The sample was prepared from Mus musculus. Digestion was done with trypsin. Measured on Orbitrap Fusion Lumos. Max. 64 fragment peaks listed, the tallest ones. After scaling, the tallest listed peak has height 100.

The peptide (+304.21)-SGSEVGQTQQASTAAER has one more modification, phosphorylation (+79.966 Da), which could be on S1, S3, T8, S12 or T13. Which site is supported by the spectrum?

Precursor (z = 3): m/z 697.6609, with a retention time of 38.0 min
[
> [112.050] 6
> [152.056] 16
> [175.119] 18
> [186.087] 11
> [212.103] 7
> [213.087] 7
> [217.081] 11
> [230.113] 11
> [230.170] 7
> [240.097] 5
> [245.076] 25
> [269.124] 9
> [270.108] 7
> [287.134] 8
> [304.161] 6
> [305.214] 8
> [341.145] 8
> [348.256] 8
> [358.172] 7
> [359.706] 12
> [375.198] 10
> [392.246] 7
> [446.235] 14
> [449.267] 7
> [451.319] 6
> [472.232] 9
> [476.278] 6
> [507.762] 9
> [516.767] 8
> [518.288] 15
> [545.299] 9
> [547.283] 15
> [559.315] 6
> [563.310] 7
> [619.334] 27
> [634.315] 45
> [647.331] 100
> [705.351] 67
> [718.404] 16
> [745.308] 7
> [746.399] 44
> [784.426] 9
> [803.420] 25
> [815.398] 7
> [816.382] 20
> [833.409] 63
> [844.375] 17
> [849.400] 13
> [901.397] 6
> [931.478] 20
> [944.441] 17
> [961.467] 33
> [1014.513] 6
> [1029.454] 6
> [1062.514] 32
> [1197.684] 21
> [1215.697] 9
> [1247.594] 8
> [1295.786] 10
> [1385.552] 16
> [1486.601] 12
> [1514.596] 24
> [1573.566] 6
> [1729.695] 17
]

b1 at 392.246 and b2 at 449.267 will fit S3 but will not fit S1. Localization to S3 is in line with b5 at 844.375, y10 at 1062.514 and y12 at 1247.594; localization to T8 is not. Looking at y6 at 634.315, y7 at 705.351 and y8 at 833.409, the match is with S3, not with S12. The modification lies on S3, hence (+304.21)-SGS(+79.97)EVGQTQQASTAAER.

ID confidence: secure
Assigned peaks: 175.119 is y1 | 186.087 is int GQ | 212.103 is int QT-H2O | 230.113 is int QT | 287.134 is y2-NH3 | 304.161 is y2 | 305.214 is cleaved tag | 358.172 is y3-NH3 | 375.198 is y3 | 392.246 is b1 | 446.235 is y4 | 449.267 is b2 | 472.232 is y9-H2O 2+ | 518.288 is b3-H3PO4 | 547.283 is y5 | 634.315 is y6 | 647.331 is b4-H3PO4 | 705.351 is y7 | 745.308 is b4 | 746.399 is b5-H3PO4 | 803.420 is b6-H3PO4 | 815.398 is y8-H2O | 816.382 is y8-NH3 | 833.409 is y8 | 844.375 is b5 | 901.397 is b6 | 931.478 is b7-H3PO4 | 944.441 is y9-NH3 | 961.467 is y9 | 1029.454 is b7 | 1062.514 is y10 | 1247.594 is y12